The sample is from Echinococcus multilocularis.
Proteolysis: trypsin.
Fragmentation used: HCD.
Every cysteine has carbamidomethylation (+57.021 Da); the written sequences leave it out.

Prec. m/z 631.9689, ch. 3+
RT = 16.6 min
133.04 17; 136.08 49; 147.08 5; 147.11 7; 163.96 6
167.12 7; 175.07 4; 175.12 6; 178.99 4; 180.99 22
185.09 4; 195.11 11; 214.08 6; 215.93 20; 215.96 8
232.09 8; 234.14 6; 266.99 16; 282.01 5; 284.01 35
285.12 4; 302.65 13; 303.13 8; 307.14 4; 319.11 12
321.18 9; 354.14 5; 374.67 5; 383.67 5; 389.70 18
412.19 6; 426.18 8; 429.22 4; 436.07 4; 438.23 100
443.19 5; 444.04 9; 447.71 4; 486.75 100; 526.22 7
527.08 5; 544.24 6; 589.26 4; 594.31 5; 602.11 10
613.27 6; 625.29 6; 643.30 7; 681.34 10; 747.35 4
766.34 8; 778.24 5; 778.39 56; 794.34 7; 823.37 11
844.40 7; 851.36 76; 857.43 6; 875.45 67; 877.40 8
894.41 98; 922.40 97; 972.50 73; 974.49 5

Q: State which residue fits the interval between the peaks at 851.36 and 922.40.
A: Gap: 71.04 | Match: alanine (A) | Residue mass: 71.04

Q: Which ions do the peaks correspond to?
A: y1 +K (147.11), y2 +S (234.14), y3 +S (321.18), y6 +SSV (594.31), y7 +S (681.34), y8 +P (778.39), y8++ (389.70), y9 +P (875.45), y9++ (438.23), y10 +P (972.50), y10++ (486.75), b8 (794.34), b9 +G (851.36), b9++ (426.18), b10 +A (922.40), y9-H2O (857.43), y9-H2O++ (429.22), b7-H2O (613.27), b7-H2O++ (307.14), a8 (766.34), a9 (823.37), a10 (894.41), internal SS-CO (147.08), internal PP-CO (167.12), internal SS (175.07), internal PS (185.09), internal PP (195.11), internal SGS-H2O (214.08), internal SGS (232.09), Y immonium (136.08)

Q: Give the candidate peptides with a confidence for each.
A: RGESGSGYGAPPPSSSVSSK (prob. 99%)

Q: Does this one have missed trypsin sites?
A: 1 (after R1).

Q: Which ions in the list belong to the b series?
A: b8, b9 and b10.

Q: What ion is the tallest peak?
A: That's y10++ at m/z 486.75, in other words the last 10 residues (PPPSSSVSSK), charge 2+.